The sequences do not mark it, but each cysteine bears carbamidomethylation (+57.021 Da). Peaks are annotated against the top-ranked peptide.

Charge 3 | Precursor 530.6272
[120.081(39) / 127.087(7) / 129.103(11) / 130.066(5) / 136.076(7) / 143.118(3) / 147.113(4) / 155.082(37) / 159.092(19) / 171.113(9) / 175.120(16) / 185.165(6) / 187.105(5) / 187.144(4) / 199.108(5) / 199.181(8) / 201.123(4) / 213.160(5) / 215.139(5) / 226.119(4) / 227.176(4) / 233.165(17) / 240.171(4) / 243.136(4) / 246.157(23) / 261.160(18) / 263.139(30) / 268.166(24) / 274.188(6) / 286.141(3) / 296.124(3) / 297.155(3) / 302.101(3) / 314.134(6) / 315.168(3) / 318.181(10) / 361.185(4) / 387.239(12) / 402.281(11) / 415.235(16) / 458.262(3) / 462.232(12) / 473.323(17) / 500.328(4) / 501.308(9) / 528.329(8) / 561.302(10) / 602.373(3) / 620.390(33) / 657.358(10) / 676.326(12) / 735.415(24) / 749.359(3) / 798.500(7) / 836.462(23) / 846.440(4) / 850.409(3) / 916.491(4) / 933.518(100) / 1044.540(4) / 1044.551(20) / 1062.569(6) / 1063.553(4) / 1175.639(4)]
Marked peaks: 120.081 -> imm(F); 127.087 -> a2; 143.118 -> GL-28 internal; 155.082 -> b2; 171.113 -> GL internal; 175.120 -> y1; 199.108 -> PT internal; 215.139 -> LE-28 internal; 233.165 -> LF-28 internal; 240.171 -> a3; 243.136 -> LE internal; 261.160 -> LF internal; 268.166 -> b3; 274.188 -> y2; 296.124 -> PTD-18 internal; 314.134 -> PTD internal; 318.181 -> GLF internal; 387.239 -> a4; 402.281 -> y3; 415.235 -> b4; 458.262 -> y8-18(2+); 473.323 -> y4; 620.390 -> y5; 657.358 -> b6; 735.415 -> y6; 836.462 -> y7; 916.491 -> y8-17; 933.518 -> y8; 1044.551 -> y9-18; 1062.569 -> y9; 1175.639 -> y10
Matches:
#1 PGLFLEPTDFAKVR - very high, 99%
Elemental formula: C75H116N18O20; Monoisotopic mass: 1588.8613 Da; Error: -1.0 ppm; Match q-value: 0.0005; Observed mass: 1588.860 Da

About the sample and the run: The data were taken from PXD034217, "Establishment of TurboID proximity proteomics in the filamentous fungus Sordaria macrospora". The biological material was derived from Sordaria macrospora. The sample: material: mycelium; medium: Sordaria Westergaard's medium with 50 nM biotin and 40 mg/L arginine; time: 4 days growth; treatment: biotin boost 10 µM, 30 min; extract: biotin affinity purification (Strep-Tactin). Proteolysis was carried out with trypsin. What were the spectra measured on? Q Exactive HF. Charge deconvolution was applied to those fragments whose charge was readable.